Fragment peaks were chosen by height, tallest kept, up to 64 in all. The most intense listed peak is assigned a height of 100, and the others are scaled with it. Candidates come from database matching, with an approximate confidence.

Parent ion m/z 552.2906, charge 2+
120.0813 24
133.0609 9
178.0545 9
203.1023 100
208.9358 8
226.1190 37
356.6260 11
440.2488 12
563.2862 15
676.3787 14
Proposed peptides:
#1 TSFNLLPQPS (confidence 85%)
PTMs: none
Elemental formula: C50H78N12O16
Monoisotopic mass: 1102.5659 Da
Mass error: +0.7 ppm
Explained intensity: 80%
Bond coverage: 3 of 9
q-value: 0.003
Protein match: Zinc finger CCHC domain-containing protein 8 (ZCCHC8, Q6NZY4)
Protein positions: 134-143
Measured neutral mass: 1102.567 Da
Cleavage: one end was not made by the enzyme
Order not fixed by the main ion series: T1-L5, P7-Q8, P9-S10
What each peak is: imm F (120.0813), y2 (203.1023), int. PQ (226.1190), b5 (563.2862), b6 (676.3787)

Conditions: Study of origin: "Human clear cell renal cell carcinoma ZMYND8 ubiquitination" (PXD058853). This one is from Homo sapiens. Sample details: strain: HEK293T; material: cell lysate immunoprecipitate; genotype: overexpression of tagged ZMYND8, ubiquitin and SPOP. Proteolytic enzyme: trypsin. Spectra from LTQ Orbitrap Elite. The peak lists were processed by MaxQuant, which moves fragments of known charge to their 1+ m/z.